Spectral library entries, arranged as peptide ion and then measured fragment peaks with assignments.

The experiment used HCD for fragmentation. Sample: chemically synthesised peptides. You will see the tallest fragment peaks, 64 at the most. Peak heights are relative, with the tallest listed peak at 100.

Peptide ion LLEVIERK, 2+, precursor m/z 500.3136
120.081;36.78
129.102;13.39 (y1-H2O)
136.076;8.47
140.070;5.76
143.118;5.91
147.113;16.23 (y1)
165.102;18.45
171.113;9.22
175.119;11.31
197.128;16.34
199.145;6.27
199.180;100.00 (a2)
201.123;10.20 (int(EV-CO))
215.139;6.32 (int(LE-CO))
227.175;55.63 (b2)
229.118;9.79 (int(EV))
243.134;7.26 (int(LE))
248.087;5.23
253.155;5.63
259.107;9.57
268.166;5.55
276.133;24.93
303.214;7.56 (y2)
319.173;8.77
356.218;15.27 (b3)
360.193;5.21
361.198;6.93
378.223;12.15 (y6-H2O^2+)
378.693;7.80
386.178;5.88
387.228;18.23 (y6^2+)
387.690;15.32
432.258;8.25 (y3)
434.199;15.84
443.242;18.07
443.777;21.79
482.211;9.33
482.720;6.89
491.300;9.16
491.778;11.60
525.286;5.37
526.293;6.68
533.269;11.85
545.339;23.55 (y4)
637.332;6.05
639.375;8.40
644.409;32.14 (y5)
645.424;14.83
706.311;5.13
722.396;7.63
723.333;35.48
743.336;11.65
755.450;5.47
756.339;23.11
756.472;5.21
771.354;6.09
773.454;81.92 (y6)
774.358;9.43
802.440;8.07
814.380;9.14
869.439;13.86
886.537;13.60 (y7)
887.465;8.39
913.453;14.65
How sure: very strong, 99%

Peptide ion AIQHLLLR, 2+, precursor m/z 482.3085
110.071;6.75 (imm. H)
120.081;11.65
129.103;7.69
136.076;16.14
143.118;7.55
147.113;5.25
157.134;66.52 (a2)
171.113;4.79
173.093;7.45
173.129;37.19
175.119;25.47 (y1)
185.128;31.47 (b2)
185.166;4.42
199.180;6.97 (int(LL-CO))
201.123;26.81
227.176;4.37 (int(LL))
242.150;13.14 (int(IQ))
249.098;7.03
254.150;4.28
288.203;20.75 (y2)
313.187;15.01 (b3)
326.219;34.35 (y5^2+)
346.137;6.47
353.180;9.29
353.680;20.15
362.181;4.99
381.243;66.70
381.737;83.22 (y6-NH3^2+)
390.248;37.66 (y6^2+)
393.174;5.43
394.167;6.38
401.287;40.84 (y3)
422.251;7.84 (a4)
446.790;20.69 (y7^2+)
450.250;12.72 (b4)
463.207;10.76
464.210;13.09
464.794;5.83
465.210;17.61
473.803;12.81
514.371;53.93 (y4)
529.347;14.54
563.330;11.54 (b5)
591.263;8.20
592.270;16.23
593.267;28.76
600.383;14.89
651.430;100.00 (y5)
676.414;8.15 (b6)
688.389;9.67
692.373;14.11
704.349;4.23
705.352;17.04
706.352;41.84
738.390;4.33
750.387;4.76
751.401;4.62
761.483;6.14
762.464;19.77 (y6-NH3)
763.451;14.19
764.441;4.38
779.490;66.78 (y6)
789.507;4.14
793.447;6.58
How sure: very strong, 99%

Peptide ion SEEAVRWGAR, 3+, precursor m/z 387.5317
126.055;5.79
129.102;2.58
144.066;1.17
154.050;5.11
158.093;1.14 (y1-NH3)
171.076;6.62
175.119;4.84 (y1)
189.087;23.58 (a2)
201.087;1.06 (int(EA))
217.082;10.33 (b2)
303.177;3.06 (y3)
323.183;4.34 (y5^2+)
338.710;1.27
365.848;2.51
372.717;5.98 (y6^2+)
408.235;27.15 (y7^2+)
456.256;1.06 (int(EAVR))
463.751;13.01 (y8-H2O^2+)
464.745;1.28
472.208;1.21
472.756;100.00 (y8^2+)
489.257;5.58 (y4)
519.266;1.74
528.273;10.61 (y9-H2O^2+)
537.278;21.91 (y9^2+)
628.332;3.90 (y5-NH3)
642.314;1.29
727.399;2.12 (y6-NH3)
742.398;1.19
770.394;2.22
How sure: very strong, 99%

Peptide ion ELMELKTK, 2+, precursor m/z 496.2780
102.055;6.48 (a1)
104.053;17.38 (imm. M)
110.071;5.45
120.080;5.00
129.066;4.17
129.102;47.24 (y1-H2O)
129.113;2.25
130.086;7.52 (y1-NH3)
136.076;2.87
140.070;2.77
141.066;2.70
147.113;13.66 (y1)
170.118;2.94
175.119;3.71
197.128;39.87
203.121;4.13
212.139;3.00
215.139;100.00 (a2)
217.137;6.16 (int(LM-CO))
225.123;11.19 (b2-H2O)
230.150;8.78 (y2-H2O)
233.097;5.60 (int(ME-CO))
242.186;18.31 (int(LK))
243.133;27.95 (b2)
245.132;2.46 (int(LM))
248.161;27.71 (y2)
261.090;32.96 (int(ME))
280.167;2.18
300.690;4.39 (y5-H2O^2+)
343.232;3.37 (int(LKT))
353.218;2.28 (int(ELK-H2O))
356.163;26.78 (b3-H2O)
357.206;3.36
358.245;6.96 (y3-H2O)
371.227;4.08 (int(ELK))
374.173;12.79 (b3)
375.216;24.58 (y6^2+)
376.254;26.71 (y3)
431.758;5.90 (y7^2+)
454.265;2.66
457.210;2.17
468.750;6.48
471.328;6.23 (y4-H2O)
472.278;4.49 (int(ELKT))
478.267;7.37
485.203;12.07 (b4-H2O)
487.273;51.56 (precursor-H2O^2+)
489.339;49.29 (y4)
502.268;4.75 (int(MELK))
539.329;5.31
582.355;2.66
600.371;17.83 (y5-H2O)
603.320;9.46
618.382;61.87 (y5)
621.330;2.63
624.357;2.75
663.361;3.92
713.396;2.58
731.416;7.03 (y6-H2O)
749.422;87.01 (y6)
827.425;5.83 (b7-H2O)
828.444;2.35
845.446;3.38 (b7)
862.508;6.23 (y7)
How sure: very strong, 99%